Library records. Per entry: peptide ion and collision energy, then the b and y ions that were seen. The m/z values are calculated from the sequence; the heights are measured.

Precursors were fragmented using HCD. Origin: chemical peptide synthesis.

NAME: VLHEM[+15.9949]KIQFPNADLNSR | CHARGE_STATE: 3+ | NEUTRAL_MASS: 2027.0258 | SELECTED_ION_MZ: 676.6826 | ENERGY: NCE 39
m/z,Int.,ion
886.438,100,y8
489.278,63,y4
789.385,38,y7
675.342,31,y6
350.219,26,b3
604.305,21,y5
175.119,20,y1
1033.506,16,y9
479.261,15,b4
443.723,14,y8++
376.194,10,y3
626.297,10,b5
1161.565,10,y10
677.353,9,b11++
262.151,6,y2
754.392,6,b6
1274.649,6,y11
213.160,4,b2
867.476,4,b7
995.534,2,b8
1402.744,2,y12
240.134,1,b4++
377.699,1,b6++

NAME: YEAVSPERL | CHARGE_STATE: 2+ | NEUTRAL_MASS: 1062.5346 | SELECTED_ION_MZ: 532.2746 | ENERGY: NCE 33
m/z,Int.,ion
771.436,100,y7
601.330,66,y5
293.113,58,b2
700.399,34,y6
364.150,30,b3
514.298,24,y4
900.479,19,y8
288.203,4,y2
257.653,3,y4++
132.102,2,y1
301.169,2,y5++

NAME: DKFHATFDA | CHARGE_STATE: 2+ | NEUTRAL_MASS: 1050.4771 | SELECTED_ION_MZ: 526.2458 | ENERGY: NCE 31
m/z,Int.,ion
481.722,100,b8++
205.082,54,y2
528.257,27,b4
424.208,25,b7++
700.341,25,b6
847.410,20,b7
599.294,17,b5
350.674,15,b6++
352.150,14,y3
962.437,14,b8
808.362,11,y7
244.129,10,b2
391.198,7,b3
300.150,6,b5++
468.732,6,y8++
661.294,6,y6
524.235,4,y5
453.198,3,y4
264.632,2,b4++

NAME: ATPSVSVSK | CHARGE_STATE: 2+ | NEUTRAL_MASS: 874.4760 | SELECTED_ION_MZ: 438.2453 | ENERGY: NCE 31
m/z,Int.,ion
352.203,100,y7++
606.346,52,y6
703.398,51,y7
173.092,20,b2
519.314,19,y5
420.245,17,y4
234.145,14,y2
147.113,7,y1
333.213,6,y3
402.727,1,y8++

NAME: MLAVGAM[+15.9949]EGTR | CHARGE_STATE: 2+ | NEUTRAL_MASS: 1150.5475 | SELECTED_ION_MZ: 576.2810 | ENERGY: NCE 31
m/z,Int.,ion
737.325,100,y7
907.430,72,y9
316.169,61,b3
245.132,59,b2
836.393,43,y8
418.700,11,y8++
680.303,10,y6
333.188,7,y3
609.266,7,y5
1020.514,7,y10
454.219,4,y9++
462.231,4,y4
175.119,3,y1
369.166,3,y7++
415.237,3,b4